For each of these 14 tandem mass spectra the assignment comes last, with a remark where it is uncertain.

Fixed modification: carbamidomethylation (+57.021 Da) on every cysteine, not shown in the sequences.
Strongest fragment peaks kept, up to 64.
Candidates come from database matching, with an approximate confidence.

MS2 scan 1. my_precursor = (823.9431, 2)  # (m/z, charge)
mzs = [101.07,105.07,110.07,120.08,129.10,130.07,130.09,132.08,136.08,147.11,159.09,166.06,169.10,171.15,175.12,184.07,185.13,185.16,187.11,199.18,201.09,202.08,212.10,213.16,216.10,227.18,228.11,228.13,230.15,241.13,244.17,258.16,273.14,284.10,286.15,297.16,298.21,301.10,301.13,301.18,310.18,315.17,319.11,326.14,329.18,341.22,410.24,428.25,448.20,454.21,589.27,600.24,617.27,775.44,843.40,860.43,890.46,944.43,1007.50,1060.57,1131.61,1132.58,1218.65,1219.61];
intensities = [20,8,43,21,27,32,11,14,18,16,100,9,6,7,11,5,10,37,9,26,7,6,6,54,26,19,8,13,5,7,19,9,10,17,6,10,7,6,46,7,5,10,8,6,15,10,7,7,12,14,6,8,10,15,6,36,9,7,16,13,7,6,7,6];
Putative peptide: VLVSQLFPNNQYPK
Chance of being right: 90%
Other contenders: none found
Elemental formula: C77H119N19O21
Intensity explained: 36%
Protein: Methionine aminopeptidase 2 (B7H23.090, Q7S7L7)
Fragment matches: Q immonium 101.07, F immonium 120.08, y1-H2O 129.10, y1-NH3 130.09, Y immonium 136.08, y1 147.11, a2 185.16, b2 213.16, y2 244.17, internal-VSQ-H2O 297.16, internal-VSQ 315.17, internal-PNN 326.14, internal-SQL 329.18, internal-LVSQ 428.25, internal-PNNQ 454.21, internal-PNNQY 617.27, y7-NH3 843.40, y7 860.43, y8 1007.50

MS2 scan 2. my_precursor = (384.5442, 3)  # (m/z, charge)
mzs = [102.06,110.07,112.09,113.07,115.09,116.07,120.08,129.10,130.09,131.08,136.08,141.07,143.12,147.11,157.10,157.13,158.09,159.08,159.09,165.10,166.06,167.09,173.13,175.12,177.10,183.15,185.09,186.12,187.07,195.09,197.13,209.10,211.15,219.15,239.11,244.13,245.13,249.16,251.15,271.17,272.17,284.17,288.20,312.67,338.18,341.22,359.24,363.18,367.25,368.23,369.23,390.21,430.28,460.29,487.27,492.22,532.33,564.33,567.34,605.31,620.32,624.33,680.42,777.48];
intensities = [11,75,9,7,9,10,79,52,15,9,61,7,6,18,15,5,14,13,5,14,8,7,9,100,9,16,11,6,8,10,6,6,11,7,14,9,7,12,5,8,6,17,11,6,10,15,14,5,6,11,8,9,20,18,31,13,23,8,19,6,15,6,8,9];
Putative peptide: TGESPLHAAIR
Chance of being right: 99%
Other contenders: none found
Elemental formula: C49H82N16O16
Intensity explained: 34%
Protein: Protein arginine N-methyltransferase 2 (ant-1, Q7SCW9)
Fragment matches: E immonium 102.06, H immonium 110.07, R-NH3 immonium 112.09, a2 131.08, b2-H2O 141.07, y1-NH3 158.09, b2 159.08, y1 175.12, y2-NH3 271.17, y5 2+ 284.17, y2 288.20, y3 359.24, y4 430.28, y5 567.34, y6 680.42, y7 777.48

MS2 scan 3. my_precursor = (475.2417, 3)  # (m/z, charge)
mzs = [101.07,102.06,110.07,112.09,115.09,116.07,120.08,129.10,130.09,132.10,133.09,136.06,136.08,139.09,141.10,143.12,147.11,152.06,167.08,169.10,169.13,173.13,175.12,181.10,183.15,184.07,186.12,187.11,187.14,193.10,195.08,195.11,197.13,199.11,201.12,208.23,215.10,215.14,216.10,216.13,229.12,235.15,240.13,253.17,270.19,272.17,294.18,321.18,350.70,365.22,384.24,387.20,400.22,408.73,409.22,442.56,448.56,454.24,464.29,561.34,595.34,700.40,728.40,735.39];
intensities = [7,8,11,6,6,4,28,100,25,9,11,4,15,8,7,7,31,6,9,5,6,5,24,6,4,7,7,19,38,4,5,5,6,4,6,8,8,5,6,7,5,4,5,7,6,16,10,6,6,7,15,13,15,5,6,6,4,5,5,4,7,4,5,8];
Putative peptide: IRNPNTS(ph)PVAFK
Chance of being right: 85%
Other contenders: IRNPNT(ph)SPVAFK, probability 10%
Too few site-determining ions to place the modification firmly.
Elemental formula: C60H99N18O20P
Intensity explained: 38%
Protein: MSP domain-containing protein (NCU08956, Q1K6L0)
Fragment matches, assuming the first: R-NH3 immonium 112.09, F immonium 120.08, y1-H2O 129.10, y1-NH3 130.09, y1 147.11, b2-NH3 253.17, b2 270.19, y2 294.18, y3 365.22, b3 384.24, y4 464.29, y5 561.34, b5 595.34

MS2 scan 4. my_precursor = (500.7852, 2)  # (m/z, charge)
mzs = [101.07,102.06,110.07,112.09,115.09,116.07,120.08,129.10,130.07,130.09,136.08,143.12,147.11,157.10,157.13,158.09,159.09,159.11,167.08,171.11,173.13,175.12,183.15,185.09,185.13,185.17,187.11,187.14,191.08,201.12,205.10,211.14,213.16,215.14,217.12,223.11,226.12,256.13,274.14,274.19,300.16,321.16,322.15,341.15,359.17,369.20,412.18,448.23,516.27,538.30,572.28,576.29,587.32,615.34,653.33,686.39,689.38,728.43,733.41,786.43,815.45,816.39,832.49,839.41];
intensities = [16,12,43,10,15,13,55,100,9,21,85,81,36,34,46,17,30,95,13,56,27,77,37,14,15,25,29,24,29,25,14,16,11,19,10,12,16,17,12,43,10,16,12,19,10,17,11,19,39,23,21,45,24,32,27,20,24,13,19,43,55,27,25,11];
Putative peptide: LTPLQAAMR
Chance of being right: 90%
Other contenders: none found
Elemental formula: C43H77N13O12S
Intensity explained: 16%
Protein: Ribosomal RNA-processing protein 8 (NCU05293, Q7S905)
Fragment matches: Q immonium 101.07, R-NH3 immonium 112.09, y1-NH3 158.09, y1 175.12, a2 187.14, b2 215.14, y4 448.23, y5 576.29, y6 689.38, y7 786.43

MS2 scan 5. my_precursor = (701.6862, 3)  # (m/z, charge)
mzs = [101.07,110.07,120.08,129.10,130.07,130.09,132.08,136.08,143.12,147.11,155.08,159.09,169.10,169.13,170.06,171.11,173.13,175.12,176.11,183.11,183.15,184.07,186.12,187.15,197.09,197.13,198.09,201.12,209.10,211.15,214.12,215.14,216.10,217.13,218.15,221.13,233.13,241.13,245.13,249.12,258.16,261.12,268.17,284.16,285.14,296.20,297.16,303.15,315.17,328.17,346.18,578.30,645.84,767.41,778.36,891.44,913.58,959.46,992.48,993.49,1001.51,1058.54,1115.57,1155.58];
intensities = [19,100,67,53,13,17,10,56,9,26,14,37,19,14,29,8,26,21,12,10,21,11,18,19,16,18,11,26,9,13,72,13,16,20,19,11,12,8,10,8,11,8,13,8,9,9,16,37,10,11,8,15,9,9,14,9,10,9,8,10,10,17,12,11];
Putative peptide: VNVTLSYSDSHAVAIATAHF
Chance of being right: 60%
Other contenders: none found
Fragment matches: H immonium 110.07, F immonium 120.08, Y immonium 136.08, a2 186.12, b2-NH3 197.09, b2 214.12, y2-H2O 285.14, internal-NVT-H2O 297.16, y2 303.15, internal-NVT 315.17, y19-H2O 2+ 993.49

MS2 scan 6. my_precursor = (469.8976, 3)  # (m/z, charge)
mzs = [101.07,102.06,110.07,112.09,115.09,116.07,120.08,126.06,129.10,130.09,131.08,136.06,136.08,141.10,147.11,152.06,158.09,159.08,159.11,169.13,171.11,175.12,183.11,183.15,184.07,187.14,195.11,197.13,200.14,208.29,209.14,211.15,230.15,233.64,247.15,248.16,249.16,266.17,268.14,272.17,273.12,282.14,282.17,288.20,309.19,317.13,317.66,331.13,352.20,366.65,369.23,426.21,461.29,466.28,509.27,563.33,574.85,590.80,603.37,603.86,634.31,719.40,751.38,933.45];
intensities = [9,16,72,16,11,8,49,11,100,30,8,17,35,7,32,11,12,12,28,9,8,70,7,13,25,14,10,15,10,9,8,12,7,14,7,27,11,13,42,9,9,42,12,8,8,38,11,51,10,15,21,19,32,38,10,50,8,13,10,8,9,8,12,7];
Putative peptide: RES(ph)AHALPPPPR
Chance of being right: 90%
Other contenders: none found
Elemental formula: C58H95N20O19P
Intensity explained: 41%
Protein: C2H2-type domain-containing protein (NCU02994, Q1K941)
Fragment matches: E immonium 102.06, H immonium 110.07, R-NH3 immonium 112.09, y1-NH3 158.09, y1 175.12, y4 2+ 233.64, b2-H2O 268.14, y2 272.17, b5-H3PO4 2+ 282.14, y5 2+ 282.17, b5 2+ 331.13, y3-NH3 352.20, b6 2+ 366.65, y3 369.23, b4-H3PO4 426.21, y4 466.28, y5 563.33, b6-H3PO4 634.31

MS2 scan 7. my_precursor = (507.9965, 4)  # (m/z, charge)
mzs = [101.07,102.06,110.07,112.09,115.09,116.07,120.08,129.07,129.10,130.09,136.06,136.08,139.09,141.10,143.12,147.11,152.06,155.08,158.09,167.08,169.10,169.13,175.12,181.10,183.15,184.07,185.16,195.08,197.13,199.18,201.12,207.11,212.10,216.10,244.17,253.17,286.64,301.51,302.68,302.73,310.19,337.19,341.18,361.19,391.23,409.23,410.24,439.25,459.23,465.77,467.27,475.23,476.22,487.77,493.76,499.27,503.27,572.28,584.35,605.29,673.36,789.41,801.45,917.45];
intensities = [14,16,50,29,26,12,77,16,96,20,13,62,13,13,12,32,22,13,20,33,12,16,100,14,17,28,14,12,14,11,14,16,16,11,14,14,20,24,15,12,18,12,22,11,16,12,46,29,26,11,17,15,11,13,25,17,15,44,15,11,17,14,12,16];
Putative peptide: LRPSRPTS(ph)PPNSSPNGER
Chance of being right: 60%
Other contenders: LRPS(ph)RPTSPPNSSPNGER, probability 10%; LRPSRPT(ph)SPPNSSPNGER, probability 10%
Too few site-determining ions to place the modification firmly.
Protein: Protein efr-3 (efr-3, Q7SHX8)
Fragment matches, assuming the first: E immonium 102.06, R-NH3 immonium 112.09, y1-NH3 158.09, y1 175.12, y3 2+ 181.10, b2-NH3 253.17, y5 2+ 286.64, y3 361.19, b8-H3PO4 2+ 439.25, y4 475.23, b9-H3PO4 2+ 487.77, y5 572.28

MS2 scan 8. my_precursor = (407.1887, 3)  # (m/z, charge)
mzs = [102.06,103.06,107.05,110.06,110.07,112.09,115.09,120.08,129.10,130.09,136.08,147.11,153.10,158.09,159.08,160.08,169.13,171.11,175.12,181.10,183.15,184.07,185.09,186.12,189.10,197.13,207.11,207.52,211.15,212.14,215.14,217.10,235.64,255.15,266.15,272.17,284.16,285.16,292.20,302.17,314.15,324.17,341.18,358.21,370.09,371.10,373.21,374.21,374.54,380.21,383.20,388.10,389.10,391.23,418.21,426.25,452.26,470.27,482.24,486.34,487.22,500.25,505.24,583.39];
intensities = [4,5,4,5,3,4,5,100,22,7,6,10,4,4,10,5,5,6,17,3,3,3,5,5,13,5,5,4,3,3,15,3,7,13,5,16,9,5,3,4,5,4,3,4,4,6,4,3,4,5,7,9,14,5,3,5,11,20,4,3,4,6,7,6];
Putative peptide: KGSYS(ph)FPTPR
Chance of being right: 60%
Other contenders: KGS(ph)YSFPTPR, probability 35%
Too few site-determining ions to place the modification firmly.
Protein: Helicase-like protein (NCU09097, Q7SFQ3)
Fragment matches, assuming the first: R-NH3 immonium 112.09, F immonium 120.08, Y immonium 136.08, y1-NH3 158.09, y1 175.12, b2 186.12, y4 2+ 235.64, b3-H2O 255.15, y2 272.17, b4-H2O 418.21, y4-H2O 452.26, y4 470.27, b5-H3PO4 505.24

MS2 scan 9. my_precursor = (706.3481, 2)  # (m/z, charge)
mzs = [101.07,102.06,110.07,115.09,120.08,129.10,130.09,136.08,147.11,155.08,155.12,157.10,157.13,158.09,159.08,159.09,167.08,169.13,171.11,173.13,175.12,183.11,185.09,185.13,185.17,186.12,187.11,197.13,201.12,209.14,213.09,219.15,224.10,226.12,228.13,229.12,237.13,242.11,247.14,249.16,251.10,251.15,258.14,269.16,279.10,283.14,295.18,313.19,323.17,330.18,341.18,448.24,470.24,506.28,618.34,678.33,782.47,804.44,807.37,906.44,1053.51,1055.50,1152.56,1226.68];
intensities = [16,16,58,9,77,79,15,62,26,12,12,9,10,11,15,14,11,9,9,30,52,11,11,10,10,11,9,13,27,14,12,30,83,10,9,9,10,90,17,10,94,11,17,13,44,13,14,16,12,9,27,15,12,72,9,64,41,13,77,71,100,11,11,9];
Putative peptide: GTTVFVEGDMSLR
Chance of being right: 99%
Other contenders: none found
Elemental formula: C60H98N16O21S
Intensity explained: 35%
Protein: SsDNA binding protein (NCU00137, U9W337)
Fragment matches: E immonium 102.06, F immonium 120.08, y1-NH3 158.09, b2 159.08, y1 175.12, b3-H2O 242.11, b4-H2O 341.18, y4 506.28, y6 678.33, y7 807.37, y9 1053.51

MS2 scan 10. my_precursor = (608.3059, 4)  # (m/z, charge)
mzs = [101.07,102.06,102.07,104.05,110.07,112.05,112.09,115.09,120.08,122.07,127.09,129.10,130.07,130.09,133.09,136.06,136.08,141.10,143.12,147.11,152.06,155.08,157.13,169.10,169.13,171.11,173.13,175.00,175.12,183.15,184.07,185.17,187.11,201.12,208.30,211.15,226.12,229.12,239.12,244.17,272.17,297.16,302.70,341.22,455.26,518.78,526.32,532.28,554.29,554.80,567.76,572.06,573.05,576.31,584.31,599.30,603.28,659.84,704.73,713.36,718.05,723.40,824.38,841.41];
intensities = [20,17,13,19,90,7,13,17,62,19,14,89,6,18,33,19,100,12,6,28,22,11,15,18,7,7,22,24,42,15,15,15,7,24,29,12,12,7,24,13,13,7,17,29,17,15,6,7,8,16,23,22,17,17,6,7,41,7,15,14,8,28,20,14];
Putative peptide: THHRPS(ph)LPQALASIQEEGGPPK
Chance of being right: 98%
Other contenders: none found
Elemental formula: C102H165N32O35P
Intensity explained: 40%
Protein: BHLH domain-containing protein (NCU06744, Q1K8U0)
Fragment matches: Q immonium 101.07, E immonium 102.06, H immonium 110.07, R-NH3 immonium 112.09, y1-H2O 129.10, y1-NH3 130.09, y1 147.11, y3 2+ 171.11, b2 239.12, y2 244.17, internal-PQA 297.16, y3 341.22, y5 455.26, b9-H3PO4 2+ 518.78, b4 532.28, b10-H3PO4 2+ 554.29, b9 2+ 567.76, y6 584.31, b10 2+ 603.28, b11 2+ 659.84, y7 713.36, y8-NH3 824.38, y8 841.41

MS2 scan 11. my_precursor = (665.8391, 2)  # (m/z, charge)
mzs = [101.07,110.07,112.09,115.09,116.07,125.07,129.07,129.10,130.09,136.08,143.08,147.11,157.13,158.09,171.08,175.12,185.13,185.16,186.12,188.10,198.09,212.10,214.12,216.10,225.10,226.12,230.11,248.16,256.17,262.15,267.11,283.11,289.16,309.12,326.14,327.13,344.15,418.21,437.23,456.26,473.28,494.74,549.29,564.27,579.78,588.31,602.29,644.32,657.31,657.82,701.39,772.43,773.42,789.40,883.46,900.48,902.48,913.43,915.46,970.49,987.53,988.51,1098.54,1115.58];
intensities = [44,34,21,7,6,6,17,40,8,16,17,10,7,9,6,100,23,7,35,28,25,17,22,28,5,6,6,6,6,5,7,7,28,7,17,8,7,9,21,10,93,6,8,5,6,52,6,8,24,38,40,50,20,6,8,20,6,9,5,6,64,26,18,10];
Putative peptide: NTQSQAIDGLQR
Chance of being right: 99%
Other contenders: none found
Elemental formula: C53H91N19O21
Intensity explained: 59%
Protein: Golgi matrix protein (NCU10036, Q7S099)
Fragment matches: Q immonium 101.07, R-NH3 immonium 112.09, internal-AI-CO 157.13, y1-NH3 158.09, y1 175.12, internal-AI 185.13, a2 188.10, b2-H2O 198.09, internal-TQ-H2O 212.10, b2 216.10, internal-TQ 230.11, b3-H2O 326.14, b3-NH3 327.13, b3 344.15, y4-NH3 456.26, y4 473.28, y10-H2O 2+ 549.29, y5 588.31, y6 701.39, y7 772.43, y8-NH3 883.46, y8 900.48, y9-NH3 970.49, y9 987.53, y10-NH3 1098.54, y10 1115.58

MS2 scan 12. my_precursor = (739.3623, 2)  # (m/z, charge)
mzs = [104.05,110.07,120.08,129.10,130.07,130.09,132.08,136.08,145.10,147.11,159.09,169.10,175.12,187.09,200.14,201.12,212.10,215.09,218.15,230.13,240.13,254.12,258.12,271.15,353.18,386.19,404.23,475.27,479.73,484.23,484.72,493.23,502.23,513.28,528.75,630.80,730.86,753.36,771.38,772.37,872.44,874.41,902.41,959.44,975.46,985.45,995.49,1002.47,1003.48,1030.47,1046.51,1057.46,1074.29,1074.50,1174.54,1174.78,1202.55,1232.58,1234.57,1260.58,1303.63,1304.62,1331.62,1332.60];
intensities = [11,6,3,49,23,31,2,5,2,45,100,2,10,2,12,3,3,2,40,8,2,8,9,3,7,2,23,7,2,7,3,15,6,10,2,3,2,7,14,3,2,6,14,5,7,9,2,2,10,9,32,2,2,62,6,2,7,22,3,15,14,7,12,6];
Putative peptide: NRLENGSMTAWAK
Chance of being right: 98%
Other contenders: none found
Elemental formula: C62H100N20O20S
Intensity explained: 75%
Protein: Ran GTPase activating protein 1 (NCU03207, Q7SGW2)
Fragment matches: M immonium 104.05, y1-H2O 129.10, y1-NH3 130.09, y1 147.11, W immonium 159.09, y2-H2O 200.14, y2-NH3 201.12, y2 218.15, internal-AW-CO 230.13, b2-NH3 254.12, internal-AW 258.12, b2 271.15, b7 2+ 386.19, y3 404.23, y4 475.27, b9-H2O 2+ 493.23, b9 2+ 502.23, b4 513.28, b10-H2O 2+ 528.75, b11 2+ 630.80, b7 771.38, b8 902.41, b9-H2O 985.45, a10 1046.51, b10 1074.50, a11 1232.58, b11 1260.58, b12 1331.62

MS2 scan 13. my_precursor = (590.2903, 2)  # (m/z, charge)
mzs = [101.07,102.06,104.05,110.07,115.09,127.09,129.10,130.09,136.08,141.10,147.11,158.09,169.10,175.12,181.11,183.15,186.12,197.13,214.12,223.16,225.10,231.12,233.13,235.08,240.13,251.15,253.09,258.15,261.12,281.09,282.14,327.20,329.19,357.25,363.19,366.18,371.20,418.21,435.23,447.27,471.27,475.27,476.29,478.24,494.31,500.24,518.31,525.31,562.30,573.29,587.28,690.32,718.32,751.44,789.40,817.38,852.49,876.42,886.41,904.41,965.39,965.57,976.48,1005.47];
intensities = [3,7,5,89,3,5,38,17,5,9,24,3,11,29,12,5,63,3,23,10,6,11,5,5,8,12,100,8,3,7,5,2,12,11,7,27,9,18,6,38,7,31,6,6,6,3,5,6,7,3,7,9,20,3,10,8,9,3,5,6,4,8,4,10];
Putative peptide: RVDESMVSEK
Chance of being right: 99%
Other contenders: none found
Elemental formula: C47H82N14O19S
Intensity explained: 21%
Protein: Small ribosomal subunit protein mS29 (rsm23, Q7SD06)
Fragment matches: E immonium 102.06, M immonium 104.05, y1-H2O 129.10, y1-NH3 130.09, y1 147.11, y2-H2O 258.15, y3 363.19, b3 371.20, b4 500.24, b5 587.28, a6 690.32, b6 718.32, b7 817.38, a8 876.42, b8-H2O 886.41, b8 904.41

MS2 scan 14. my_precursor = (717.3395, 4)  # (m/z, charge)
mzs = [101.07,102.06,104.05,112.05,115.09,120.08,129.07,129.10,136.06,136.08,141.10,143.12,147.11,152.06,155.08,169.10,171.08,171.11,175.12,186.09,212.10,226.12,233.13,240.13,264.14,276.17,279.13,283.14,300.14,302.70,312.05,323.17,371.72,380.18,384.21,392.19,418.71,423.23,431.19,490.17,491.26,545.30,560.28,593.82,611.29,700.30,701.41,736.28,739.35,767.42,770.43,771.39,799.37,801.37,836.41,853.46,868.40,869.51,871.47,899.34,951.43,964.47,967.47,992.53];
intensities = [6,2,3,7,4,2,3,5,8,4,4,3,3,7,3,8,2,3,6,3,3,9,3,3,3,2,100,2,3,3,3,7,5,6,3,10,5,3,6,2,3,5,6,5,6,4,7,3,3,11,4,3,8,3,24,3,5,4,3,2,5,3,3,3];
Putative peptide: YPPS(ph)PNYPYGPGAPAAPPPQPQQAAPR
Chance of being right: 55%
Other contenders: Y(ph)PPSPNYPYGPGAPAAPPPQPQQAAPR, probability 20%; YPPSPNY(ph)PYGPGAPAAPPPQPQQAAPR, probability 10%
Too few site-determining ions to place the modification firmly.
Protein: Zn(2)-C6 fungal-type domain-containing protein (NCU01924, V5IQM8)
Fragment matches, assuming the first: Q immonium 101.07, Y immonium 136.08, y1 175.12, a2 233.13, y7 2+ 384.21, y10 2+ 545.30, y11 2+ 593.82, b6 736.28, y7 767.42, b7 899.34, y9 992.53

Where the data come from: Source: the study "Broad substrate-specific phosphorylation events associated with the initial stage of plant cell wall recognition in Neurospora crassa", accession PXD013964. Sampled organism(s): Neurospora crassa. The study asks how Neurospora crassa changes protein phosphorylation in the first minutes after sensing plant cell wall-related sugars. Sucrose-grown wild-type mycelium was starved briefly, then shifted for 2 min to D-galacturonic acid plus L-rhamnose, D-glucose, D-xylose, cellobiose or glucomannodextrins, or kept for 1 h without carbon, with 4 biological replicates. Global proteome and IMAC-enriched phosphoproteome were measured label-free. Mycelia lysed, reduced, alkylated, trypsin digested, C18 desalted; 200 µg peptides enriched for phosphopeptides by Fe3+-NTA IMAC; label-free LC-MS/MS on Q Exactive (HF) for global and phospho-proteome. Proteins were digested with trypsin.